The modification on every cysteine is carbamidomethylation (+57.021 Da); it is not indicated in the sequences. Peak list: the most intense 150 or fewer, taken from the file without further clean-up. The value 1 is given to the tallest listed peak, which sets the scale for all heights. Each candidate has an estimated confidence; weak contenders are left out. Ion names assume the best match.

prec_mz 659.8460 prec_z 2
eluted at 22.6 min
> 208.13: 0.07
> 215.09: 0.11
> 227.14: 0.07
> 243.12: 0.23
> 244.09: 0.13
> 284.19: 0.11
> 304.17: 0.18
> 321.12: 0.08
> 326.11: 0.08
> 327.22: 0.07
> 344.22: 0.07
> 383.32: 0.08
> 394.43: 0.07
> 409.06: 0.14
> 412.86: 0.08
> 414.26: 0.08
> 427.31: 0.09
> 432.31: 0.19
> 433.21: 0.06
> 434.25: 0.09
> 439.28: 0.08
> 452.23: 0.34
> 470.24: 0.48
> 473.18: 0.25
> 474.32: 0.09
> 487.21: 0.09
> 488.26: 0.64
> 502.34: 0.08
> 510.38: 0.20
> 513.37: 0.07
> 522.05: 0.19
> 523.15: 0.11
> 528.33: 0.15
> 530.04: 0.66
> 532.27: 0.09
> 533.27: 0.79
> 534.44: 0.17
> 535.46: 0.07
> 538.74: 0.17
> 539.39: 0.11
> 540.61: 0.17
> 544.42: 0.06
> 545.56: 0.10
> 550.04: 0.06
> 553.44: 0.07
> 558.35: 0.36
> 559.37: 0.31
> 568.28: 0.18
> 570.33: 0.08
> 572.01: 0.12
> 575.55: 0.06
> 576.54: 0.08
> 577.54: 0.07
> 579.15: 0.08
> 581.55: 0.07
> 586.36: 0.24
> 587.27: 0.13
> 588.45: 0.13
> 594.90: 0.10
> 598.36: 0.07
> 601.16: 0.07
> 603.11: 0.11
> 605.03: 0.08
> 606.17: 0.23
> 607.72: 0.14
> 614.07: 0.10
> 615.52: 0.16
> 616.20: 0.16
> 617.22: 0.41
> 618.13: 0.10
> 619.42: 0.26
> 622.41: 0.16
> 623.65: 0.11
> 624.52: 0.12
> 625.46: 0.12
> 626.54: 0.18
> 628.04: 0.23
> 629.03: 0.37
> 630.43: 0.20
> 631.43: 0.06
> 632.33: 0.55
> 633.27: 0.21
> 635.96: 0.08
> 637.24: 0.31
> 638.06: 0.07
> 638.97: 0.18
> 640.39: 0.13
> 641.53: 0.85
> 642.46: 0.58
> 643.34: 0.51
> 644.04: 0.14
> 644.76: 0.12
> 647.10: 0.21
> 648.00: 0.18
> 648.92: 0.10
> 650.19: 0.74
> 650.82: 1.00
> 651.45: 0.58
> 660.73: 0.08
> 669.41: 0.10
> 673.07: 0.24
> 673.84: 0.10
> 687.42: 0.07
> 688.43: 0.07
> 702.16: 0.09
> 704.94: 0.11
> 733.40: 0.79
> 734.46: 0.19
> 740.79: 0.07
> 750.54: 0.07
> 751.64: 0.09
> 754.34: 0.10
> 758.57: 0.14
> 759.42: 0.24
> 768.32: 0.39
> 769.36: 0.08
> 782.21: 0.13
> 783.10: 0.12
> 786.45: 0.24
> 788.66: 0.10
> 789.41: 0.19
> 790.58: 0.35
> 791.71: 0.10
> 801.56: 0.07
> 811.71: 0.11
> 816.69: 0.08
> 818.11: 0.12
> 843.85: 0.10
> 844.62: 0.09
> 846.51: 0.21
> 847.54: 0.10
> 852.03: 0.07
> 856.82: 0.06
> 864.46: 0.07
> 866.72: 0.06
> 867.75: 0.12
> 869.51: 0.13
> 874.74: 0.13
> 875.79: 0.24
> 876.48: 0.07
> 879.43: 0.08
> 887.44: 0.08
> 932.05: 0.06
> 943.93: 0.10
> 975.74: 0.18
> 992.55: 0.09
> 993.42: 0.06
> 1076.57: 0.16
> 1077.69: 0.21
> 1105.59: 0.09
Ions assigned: 304.17 y2 | 432.31 y3 | 533.27 y4 | 632.33 y5 | 733.40 y6 | 846.51 y7 | 488.26 y8^2 | 1076.57 y9 | 243.12 b2 | 344.22 b3 | 473.18 b4 | 586.36 b5 | 687.42 b6 | 786.45 b7 | 887.44 b8 | 414.26 y3-18 | 326.11 b3-18 | 568.28 b5-18 | 869.51 b8-18 | 215.09 a2 | 650.82 parent-18^2 | 433.21 y3 isotope | 474.32 b4 isotope | 534.44 y4 isotope | 633.27 y5 isotope | 734.46 y6 isotope | 847.54 y7 isotope
Top hit: LETELTVTQER, confident
PTMs: none
Molecular formula: C55H95N15O22
Precursor mass error: -0.1 ppm
Matched intensity: 27%
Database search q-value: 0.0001
Protein: Ribosomal protein L22p/L17e (Tb07.13M20.680, Q57Y86)
Protein positions: 117-127
Species: Trypanosoma brucei
Order taken from the database: L1-E2, E10-R11

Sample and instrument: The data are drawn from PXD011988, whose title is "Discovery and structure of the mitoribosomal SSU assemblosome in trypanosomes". The sample analysed here came from Trypanosoma brucei brucei TREU927. Experimental condition: strain: TREU927; material: affinity-purified mitoribosomal small subunit assembly intermediate. Proteolysis was carried out with trypsin. The mass spectrometer used for acquisition was LTQ Orbitrap Elite. Expect fragment mass errors of up to 0.5 m/z.